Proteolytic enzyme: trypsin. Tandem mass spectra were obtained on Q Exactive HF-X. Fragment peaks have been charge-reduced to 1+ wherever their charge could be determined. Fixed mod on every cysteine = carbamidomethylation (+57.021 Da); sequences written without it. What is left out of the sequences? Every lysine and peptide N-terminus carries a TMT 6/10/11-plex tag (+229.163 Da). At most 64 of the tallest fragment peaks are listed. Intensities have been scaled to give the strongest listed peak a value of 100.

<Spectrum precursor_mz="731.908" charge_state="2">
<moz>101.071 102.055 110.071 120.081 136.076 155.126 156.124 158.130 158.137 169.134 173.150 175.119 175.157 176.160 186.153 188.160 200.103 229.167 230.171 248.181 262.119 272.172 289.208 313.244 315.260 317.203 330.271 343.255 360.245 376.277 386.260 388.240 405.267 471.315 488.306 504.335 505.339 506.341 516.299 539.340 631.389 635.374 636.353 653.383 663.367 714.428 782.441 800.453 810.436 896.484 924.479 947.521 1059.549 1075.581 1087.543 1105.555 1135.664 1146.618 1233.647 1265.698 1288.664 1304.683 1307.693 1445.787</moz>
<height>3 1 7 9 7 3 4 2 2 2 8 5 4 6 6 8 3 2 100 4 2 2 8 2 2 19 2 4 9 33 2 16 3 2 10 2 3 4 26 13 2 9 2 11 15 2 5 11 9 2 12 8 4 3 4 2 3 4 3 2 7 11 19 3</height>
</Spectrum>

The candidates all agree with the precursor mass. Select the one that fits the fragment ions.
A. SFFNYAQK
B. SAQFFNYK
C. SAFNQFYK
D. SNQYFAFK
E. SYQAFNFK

The peptide is SAQFFNYK (B).

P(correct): 99%
Annotation: 101.071 = Imm-Q, 120.081 = Imm-F, 136.076 = Imm-Y, 200.103 = AQ internal, 230.171 = tag ion, 262.119 = FN internal, 289.208 = a1, 317.203 = b1, 360.245 = a2, 376.277 = y1, 388.240 = b2, 488.306 = a3, 516.299 = b3, 539.340 = y2, 635.374 = y3-H2O, 636.353 = y3-NH3, 653.383 = y3, 663.367 = b4, 782.441 = y4-H2O, 800.453 = y4, 810.436 = b5, 896.484 = a6, 924.479 = b6, 947.521 = y5, 1059.549 = a7, 1075.581 = y6, 1087.543 = b7, 1146.618 = y7